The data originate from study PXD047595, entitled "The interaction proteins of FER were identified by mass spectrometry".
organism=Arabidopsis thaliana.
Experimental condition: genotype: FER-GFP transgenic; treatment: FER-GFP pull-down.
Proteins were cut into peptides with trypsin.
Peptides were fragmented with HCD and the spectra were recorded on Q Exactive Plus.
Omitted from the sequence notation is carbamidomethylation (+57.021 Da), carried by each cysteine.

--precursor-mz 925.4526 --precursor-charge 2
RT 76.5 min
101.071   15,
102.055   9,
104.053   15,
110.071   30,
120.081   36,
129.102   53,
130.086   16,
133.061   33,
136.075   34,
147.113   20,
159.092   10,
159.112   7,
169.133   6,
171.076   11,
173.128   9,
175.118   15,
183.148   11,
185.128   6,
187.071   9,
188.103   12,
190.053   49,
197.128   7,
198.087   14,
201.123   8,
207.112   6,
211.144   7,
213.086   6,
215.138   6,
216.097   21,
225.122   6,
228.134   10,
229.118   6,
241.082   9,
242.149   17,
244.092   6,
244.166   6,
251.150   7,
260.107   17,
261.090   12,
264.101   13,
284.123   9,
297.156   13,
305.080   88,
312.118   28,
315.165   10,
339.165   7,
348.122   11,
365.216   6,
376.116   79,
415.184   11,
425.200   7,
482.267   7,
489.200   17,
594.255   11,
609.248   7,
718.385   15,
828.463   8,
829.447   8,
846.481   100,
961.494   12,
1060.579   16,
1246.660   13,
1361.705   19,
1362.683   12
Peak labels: 147.113 (y1+ +K), 365.216 (y3+ +FA), 846.481 (y7+), 1060.579 (y9+ +VD), 1361.705 (y12+ +DSV), 190.053 (b1+ +(ac)-M(ox)), 305.080 (b2+ +D), 376.116 (b3+ +A), 489.200 (b4+ +I), 129.102 (y1-H2O+), 130.086 (y1-NH3+), 201.123 (y2-NH3+), 828.463 (y7-H2O+), 829.447 (y7-NH3+), 241.082 (b2-CH4SO+), 312.118 (b3-CH4SO+), 425.200 (b4-CH4SO+), 348.122 (a3+), 183.148 (internal PL-CO), 185.128 (internal AI), 187.071 (internal DA), 211.144 (internal PL), 213.086 (internal DP), 229.118 (internal ID), 415.184 (internal DAID), 104.053 (M immonium), 120.081 (F immonium)
Interpretation: (ac)-M(ox)DAIDSVVDPLRDFAK (prob. 99%)
Calculated mass: 1848.8928 Da